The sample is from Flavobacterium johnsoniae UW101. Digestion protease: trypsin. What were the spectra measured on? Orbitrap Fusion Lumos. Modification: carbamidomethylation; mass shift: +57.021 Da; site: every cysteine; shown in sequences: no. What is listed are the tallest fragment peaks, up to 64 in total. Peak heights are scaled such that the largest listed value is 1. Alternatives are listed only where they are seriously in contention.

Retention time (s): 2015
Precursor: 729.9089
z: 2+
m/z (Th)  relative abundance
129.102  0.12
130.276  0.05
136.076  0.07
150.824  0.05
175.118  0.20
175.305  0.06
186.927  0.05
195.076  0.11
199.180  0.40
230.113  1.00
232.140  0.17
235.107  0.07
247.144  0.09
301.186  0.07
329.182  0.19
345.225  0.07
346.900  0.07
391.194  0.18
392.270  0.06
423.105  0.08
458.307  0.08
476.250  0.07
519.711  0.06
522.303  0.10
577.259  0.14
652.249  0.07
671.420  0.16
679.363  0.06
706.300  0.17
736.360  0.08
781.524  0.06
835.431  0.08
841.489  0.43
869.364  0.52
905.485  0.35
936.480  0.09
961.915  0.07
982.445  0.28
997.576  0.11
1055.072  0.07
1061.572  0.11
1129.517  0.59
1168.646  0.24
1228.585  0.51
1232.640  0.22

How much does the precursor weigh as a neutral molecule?
The expression (m/z − 1.00728) × 2 evaluates to 1457.803 Da.

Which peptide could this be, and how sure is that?
LIGNGVSM[Oxidation]GGVLIGR
Probability correct: 0.99

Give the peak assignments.
175.118 -> y1, 199.180 -> a2, 232.140 -> y2, 345.225 -> y3, 458.307 -> y4, 671.420 -> y7, 841.489 -> y9-CH4SO, 905.485 -> y9, 997.576 -> y11-CH4SO, 1061.572 -> y11, 1168.646 -> y13-CH4SO, 1232.640 -> y13
Apparently also in the isolation window: TQVFLYEADTDR/2 at m/z 729.35, with 230.113 -> b2, 329.182 -> b3, 391.194 -> y3, 476.250 -> b4, 577.259 -> y5, 706.300 -> y6, 869.364 -> y7, 982.445 -> y8, 1129.517 -> y9, 1228.585 -> y10